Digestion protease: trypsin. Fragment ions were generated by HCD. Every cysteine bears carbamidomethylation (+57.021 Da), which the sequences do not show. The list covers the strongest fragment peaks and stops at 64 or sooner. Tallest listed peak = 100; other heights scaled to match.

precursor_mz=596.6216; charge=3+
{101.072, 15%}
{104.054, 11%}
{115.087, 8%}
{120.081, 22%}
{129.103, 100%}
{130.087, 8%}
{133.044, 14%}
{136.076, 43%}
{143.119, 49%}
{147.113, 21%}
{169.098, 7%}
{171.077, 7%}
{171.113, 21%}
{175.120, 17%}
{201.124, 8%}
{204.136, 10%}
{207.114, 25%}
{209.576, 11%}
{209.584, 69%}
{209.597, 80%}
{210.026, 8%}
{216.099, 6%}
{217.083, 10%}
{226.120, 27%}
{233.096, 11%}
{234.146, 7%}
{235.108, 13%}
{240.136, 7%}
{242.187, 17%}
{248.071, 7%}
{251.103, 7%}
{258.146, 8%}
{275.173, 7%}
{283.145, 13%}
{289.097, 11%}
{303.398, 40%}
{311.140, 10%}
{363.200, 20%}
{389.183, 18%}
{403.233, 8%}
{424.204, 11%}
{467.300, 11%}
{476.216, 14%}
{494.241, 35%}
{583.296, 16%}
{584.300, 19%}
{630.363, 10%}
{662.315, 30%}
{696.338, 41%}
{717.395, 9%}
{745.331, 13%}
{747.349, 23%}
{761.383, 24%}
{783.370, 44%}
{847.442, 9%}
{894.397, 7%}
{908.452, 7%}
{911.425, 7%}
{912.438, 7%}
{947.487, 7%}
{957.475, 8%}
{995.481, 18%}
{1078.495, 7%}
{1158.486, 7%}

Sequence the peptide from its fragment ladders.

The 3+ precursor at m/z 596.6216 corresponds to a neutral mass of 1786.843 Da.

y series, C-terminal residue first, counted from water plus a proton (19.018):
y1 175.120: +156.102 = R
y3 363.200: +188.080 = maybe G + M, or S + T; order not shown
y4 494.241: +131.041 = M
y6 696.338: +202.097 = maybe A + M, or T + T; order not shown
y7 783.370: +87.032 = S
y8 911.425: +128.055 = Q
y10 1158.486: +247.061 = maybe C(+57.02) + S; order not shown
The whole peptide (MH+) lies 629.36 above the last y ion, matching an unresolved gap

b ions in order from the N-terminus, measured from a proton (1.007):
b2 242.187: +241.180 = maybe K + L/I; order not shown
b4 467.300: +225.113 = maybe P + Q; order not shown
b5 630.363: +163.063 = Y
b6 717.395: +87.032 = S

Between the cleavages of b 717.395 and y 911.425, by the precursor mass: 160.04 = C(+57.02)

These singly charged ions give only part of the sequence: [241.180][225.113]YSCQS[202.097]M[188.080]R.

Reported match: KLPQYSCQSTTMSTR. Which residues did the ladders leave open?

241.180: KL, 241.179 by calculation
225.113: PQ, 225.111 by calculation
202.097: TT, 202.095 by calculation
188.080: ST, 188.080 by calculation
Calculated mass 1786.834 Da; observed 1786.843 Da.

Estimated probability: 0.99
Ion assignments:
immonium Q 101.07
immonium M 104.05
immonium C(cam) 133.04
immonium Y 136.08
y1 175.12
b2 242.19
y3 363.20
int(PQY) 389.18
b4 467.30
int(PQYS) 476.22
y4 494.24
b5 630.36
y6 696.34
b6 717.40
y7 783.37
y8-NH3 894.40
y8 911.43
y10 1158.49